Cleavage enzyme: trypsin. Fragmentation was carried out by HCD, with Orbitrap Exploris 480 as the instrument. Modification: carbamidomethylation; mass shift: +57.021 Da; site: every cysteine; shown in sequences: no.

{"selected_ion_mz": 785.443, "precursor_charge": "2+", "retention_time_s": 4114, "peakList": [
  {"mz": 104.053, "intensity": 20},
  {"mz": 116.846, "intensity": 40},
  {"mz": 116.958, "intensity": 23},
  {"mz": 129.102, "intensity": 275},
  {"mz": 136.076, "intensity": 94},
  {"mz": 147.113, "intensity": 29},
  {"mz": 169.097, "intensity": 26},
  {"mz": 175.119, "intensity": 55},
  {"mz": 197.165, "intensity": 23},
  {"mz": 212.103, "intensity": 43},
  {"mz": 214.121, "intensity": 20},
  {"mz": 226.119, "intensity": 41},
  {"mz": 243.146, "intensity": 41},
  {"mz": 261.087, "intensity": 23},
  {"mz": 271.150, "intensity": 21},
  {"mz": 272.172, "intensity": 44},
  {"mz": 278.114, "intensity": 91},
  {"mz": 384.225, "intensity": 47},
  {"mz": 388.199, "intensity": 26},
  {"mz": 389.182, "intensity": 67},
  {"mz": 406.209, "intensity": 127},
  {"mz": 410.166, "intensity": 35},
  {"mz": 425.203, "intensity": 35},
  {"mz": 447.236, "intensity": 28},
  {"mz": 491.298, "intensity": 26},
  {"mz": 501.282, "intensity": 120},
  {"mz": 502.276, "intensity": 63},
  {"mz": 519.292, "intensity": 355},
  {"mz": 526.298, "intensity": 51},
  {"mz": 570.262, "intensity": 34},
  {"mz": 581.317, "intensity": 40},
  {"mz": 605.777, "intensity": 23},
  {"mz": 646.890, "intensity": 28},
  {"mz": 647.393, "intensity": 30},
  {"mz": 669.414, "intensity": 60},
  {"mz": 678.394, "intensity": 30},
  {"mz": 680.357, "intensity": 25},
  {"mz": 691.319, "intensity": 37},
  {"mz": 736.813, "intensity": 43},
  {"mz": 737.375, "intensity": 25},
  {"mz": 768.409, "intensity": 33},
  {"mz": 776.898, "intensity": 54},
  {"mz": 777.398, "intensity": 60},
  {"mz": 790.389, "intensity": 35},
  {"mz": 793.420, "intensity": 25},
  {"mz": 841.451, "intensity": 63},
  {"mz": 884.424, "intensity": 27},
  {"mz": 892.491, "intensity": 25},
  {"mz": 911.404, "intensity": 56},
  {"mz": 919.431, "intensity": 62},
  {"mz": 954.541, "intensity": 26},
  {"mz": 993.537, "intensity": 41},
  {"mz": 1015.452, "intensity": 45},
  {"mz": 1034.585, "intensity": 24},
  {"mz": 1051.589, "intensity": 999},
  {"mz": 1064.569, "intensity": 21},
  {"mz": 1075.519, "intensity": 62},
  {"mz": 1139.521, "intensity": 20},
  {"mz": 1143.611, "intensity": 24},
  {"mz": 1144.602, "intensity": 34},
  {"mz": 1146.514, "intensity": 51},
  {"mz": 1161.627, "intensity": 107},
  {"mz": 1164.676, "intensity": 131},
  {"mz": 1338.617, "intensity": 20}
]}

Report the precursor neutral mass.
1568.871 Da, from (m/z − 1.00728) × 2.

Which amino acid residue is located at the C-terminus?
Residue: arginine (R).

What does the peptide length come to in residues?
14 residues.

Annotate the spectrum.
y1 +R 175.12
y2 +P 272.17
y8 841.45
y9 +L 954.54
y10 +P 1051.59
y10^2 526.30
y11 +L 1164.68
y12^2 +K 646.89
b2 +YN 278.11
b3 +K 406.21
b4 +L 519.29
b2-NH3 261.09
b3-H2O 388.20
b3-NH3 389.18
b4-H2O 501.28
a4 491.30
int(NK) 243.15
Imm-Y 136.08
y12^2 13C 647.39

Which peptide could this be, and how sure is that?
YNKLPLGDINGIPR
Assignment confidence: 0.99

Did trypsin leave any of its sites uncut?
Total missed: 1 (after K3).

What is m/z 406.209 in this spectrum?
Assignment for m/z 406.209: b3, i.e. the first 3 residues (YNK), charge 1+.

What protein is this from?
Hydroxylamine reductase (hcp, A0A6N2UY24, Bacteroides intestinalis), residues 438 to 451.

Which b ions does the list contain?
b2, b3 and b4.